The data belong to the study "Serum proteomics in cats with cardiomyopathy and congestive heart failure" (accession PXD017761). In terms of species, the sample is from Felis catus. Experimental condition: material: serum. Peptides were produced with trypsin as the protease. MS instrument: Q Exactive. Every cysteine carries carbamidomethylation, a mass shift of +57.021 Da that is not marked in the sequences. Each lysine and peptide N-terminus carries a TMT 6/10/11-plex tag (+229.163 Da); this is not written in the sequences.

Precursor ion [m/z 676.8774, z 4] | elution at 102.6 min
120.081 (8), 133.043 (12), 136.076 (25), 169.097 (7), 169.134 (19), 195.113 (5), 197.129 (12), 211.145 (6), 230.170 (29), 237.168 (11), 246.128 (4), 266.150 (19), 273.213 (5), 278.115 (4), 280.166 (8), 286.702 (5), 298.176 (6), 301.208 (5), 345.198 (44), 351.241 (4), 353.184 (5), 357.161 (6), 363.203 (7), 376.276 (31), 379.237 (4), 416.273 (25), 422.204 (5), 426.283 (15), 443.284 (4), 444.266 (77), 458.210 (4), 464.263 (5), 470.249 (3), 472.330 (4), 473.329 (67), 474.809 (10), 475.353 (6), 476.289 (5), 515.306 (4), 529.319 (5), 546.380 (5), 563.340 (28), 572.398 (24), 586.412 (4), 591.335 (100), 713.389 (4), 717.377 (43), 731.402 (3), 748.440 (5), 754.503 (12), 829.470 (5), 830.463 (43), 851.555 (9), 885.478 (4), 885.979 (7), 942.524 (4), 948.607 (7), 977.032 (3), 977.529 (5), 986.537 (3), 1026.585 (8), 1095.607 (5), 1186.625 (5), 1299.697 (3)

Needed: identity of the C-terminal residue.
Lysine, written K.

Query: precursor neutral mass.
(m/z − 1.00728) × 4 = 2703.480 Da.

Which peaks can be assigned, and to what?
376.276 = y1, 473.329 = y2, 237.168 = y2^2+, 586.412 = y3, 754.503 = y5, 851.555 = y6, 426.283 = y6^2+, 948.607 = y7, 474.809 = y7^2+, 717.377 = b4, 830.463 = b5, 1026.585 = b7, 1299.697 = b9, 266.150 = internal PPA, 280.166 = internal PVT-H2O, 298.176 = internal PVT, 357.161 = internal PVC, 363.203 = internal PPPA, 379.237 = internal PPAI, 458.210 = internal PVTC, 476.289 = internal PPPAI, 133.043 = immonium C(cam), 230.170 = cleaved tag

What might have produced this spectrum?
WSVDLPVCLPVTCPPPAIPK
Estimated probability: 0.90

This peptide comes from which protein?
Beta-2-glycoprotein 1 (APOH, A0ABI7X0V5), residues 130 to 149.